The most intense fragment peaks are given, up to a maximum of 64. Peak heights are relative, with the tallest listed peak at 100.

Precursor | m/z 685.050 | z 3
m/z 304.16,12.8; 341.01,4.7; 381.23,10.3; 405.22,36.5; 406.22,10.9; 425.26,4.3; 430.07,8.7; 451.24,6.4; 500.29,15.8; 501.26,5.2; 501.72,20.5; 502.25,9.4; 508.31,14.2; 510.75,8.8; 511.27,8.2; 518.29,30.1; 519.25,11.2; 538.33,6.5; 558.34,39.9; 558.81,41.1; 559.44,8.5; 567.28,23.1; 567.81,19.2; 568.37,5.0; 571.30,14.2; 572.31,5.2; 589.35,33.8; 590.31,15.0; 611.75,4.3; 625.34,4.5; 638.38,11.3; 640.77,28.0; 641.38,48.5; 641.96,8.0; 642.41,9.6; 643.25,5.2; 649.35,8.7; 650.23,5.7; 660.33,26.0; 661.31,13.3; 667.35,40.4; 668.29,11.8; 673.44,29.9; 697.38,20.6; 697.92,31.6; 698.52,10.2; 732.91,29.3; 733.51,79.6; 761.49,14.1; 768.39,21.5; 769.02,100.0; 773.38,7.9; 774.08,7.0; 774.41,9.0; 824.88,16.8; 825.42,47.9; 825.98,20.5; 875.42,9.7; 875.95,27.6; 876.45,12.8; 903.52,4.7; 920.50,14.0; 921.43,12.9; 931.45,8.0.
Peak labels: 304.16 -> y2 +ER | 405.22 -> y3 +T | 518.29 -> y4 +L | 589.35 -> y5 +A | 660.33 -> y6 +A | 773.38 -> y7 +L | 920.50 -> y8 +F | 567.28 -> b8^2 | 640.77 -> b9^2 +F | 697.38 -> b10^2 +L | 732.91 -> b11^2 +A | 768.39 -> b12^2 +A | 825.42 -> b13^2 +L | 875.42 -> b14^2 +T | 500.29 -> y4-H2O | 571.30 -> y5-H2O | 903.52 -> y8-NH3 | 558.34 -> b8-H2O^2 | 406.22 -> y3 M+1 | 519.25 -> y4 M+1 | 590.31 -> y5 M+1 | 661.31 -> y6 M+1
Candidate peptides:
#1 (tmtpro)-APSEVMTLFLAALTER (firm, 99%)
Molecular formula: C86[13C]7H154N20[15N]2O27S; Calculated monoisotopic mass: 2052.1250 Da; Share of listed intensity explained: 39%; Bond coverage: 7 of 15; Species: Streptomyces formicae; Neutral mass: 2052.128 Da; Residues whose order the peaks leave open: A1-L8, E15-R16

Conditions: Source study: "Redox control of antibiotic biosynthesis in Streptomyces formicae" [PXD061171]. The sample originates from Streptomyces formicae. Conditions of this sample: material: whole-cell biomass; medium: SFM agar; time: 5 days growth. The proteins were cleaved with trypsin. MS instrument: Orbitrap Eclipse | fragmentation: CID. Fragment masses are of low resolution, good to about 0.5 m/z.